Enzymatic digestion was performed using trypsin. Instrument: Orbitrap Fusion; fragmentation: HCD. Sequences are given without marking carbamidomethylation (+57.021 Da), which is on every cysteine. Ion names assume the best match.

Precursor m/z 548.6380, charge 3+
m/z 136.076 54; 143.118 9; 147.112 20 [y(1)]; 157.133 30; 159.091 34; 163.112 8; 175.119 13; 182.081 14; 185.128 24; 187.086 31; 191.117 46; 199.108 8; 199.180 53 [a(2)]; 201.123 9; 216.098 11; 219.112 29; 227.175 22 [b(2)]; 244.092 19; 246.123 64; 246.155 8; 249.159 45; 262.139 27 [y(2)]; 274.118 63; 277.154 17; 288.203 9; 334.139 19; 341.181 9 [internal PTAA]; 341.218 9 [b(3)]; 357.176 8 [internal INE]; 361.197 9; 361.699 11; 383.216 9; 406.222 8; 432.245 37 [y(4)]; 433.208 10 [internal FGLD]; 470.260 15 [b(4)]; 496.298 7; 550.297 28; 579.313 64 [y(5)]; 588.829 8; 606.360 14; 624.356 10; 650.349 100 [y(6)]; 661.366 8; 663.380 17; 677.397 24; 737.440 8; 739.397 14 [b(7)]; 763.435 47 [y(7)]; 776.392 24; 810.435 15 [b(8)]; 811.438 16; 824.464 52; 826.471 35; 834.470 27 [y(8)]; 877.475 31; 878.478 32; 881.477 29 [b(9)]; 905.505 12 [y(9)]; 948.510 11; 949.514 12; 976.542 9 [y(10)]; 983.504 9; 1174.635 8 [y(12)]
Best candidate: IINEPTAAALAFGLDK
How sure: very high, 99%
Mods: none; Molecular formula: C75H122N18O23; Monoisotopic mass: 1642.8930 Da; Backbone bonds with an ion: 12 of 15; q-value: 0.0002